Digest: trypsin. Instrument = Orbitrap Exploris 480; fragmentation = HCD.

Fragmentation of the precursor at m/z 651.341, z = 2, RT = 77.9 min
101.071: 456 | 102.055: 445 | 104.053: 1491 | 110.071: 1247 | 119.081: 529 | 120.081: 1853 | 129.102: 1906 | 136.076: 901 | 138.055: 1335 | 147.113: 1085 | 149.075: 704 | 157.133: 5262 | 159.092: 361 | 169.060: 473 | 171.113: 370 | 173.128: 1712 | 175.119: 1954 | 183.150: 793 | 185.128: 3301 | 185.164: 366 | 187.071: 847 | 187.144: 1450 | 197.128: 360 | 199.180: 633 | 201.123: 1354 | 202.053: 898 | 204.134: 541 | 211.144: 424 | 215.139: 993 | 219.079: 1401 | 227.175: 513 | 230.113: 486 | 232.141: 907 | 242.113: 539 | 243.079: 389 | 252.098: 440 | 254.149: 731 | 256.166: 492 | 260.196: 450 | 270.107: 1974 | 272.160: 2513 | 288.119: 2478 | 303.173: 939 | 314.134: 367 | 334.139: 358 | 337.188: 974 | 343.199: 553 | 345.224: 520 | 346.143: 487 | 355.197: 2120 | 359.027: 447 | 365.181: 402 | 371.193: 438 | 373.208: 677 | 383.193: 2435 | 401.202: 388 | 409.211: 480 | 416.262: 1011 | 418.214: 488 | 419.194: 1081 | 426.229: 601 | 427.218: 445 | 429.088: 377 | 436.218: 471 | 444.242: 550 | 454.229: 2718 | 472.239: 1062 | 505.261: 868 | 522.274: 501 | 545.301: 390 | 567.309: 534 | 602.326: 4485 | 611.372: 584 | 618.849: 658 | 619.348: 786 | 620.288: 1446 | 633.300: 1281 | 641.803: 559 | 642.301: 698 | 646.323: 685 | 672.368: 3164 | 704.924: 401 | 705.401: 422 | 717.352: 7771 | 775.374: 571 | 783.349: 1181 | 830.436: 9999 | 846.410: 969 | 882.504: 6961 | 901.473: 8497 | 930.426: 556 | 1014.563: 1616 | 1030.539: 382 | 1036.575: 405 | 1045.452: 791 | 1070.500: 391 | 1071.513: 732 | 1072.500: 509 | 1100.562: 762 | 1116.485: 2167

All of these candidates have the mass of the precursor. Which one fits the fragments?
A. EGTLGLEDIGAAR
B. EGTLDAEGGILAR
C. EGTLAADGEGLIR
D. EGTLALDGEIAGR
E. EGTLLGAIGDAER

EGTLALDGEIAGR, candidate D. Matching b and y ions: 7 for A, 6 for B, 8 for C, 13 for D and 6 for E.

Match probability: 99%
Assigned peaks: y1 +R (175.12), y2 +G (232.14), y4 +IA (416.26), y5 +E (545.30), y6 +G (602.33), y7 +D (717.35), y8 +L (830.44), y9 +A (901.47), y10 +L (1014.56), b2 +EG (187.07), b3 +T (288.12), b4 +L (401.20), b5 +A (472.24), b2-H2O (169.06), b3-H2O (270.11), b4-H2O (383.19), b5-H2O (454.23), b6-H2O (567.31), a1 (102.06), a4 (373.21), a5 (444.24), int(GTL-H2O) (254.15), int(GTL) (272.16), int(GTLA) (343.20), int(GEIA) (371.19)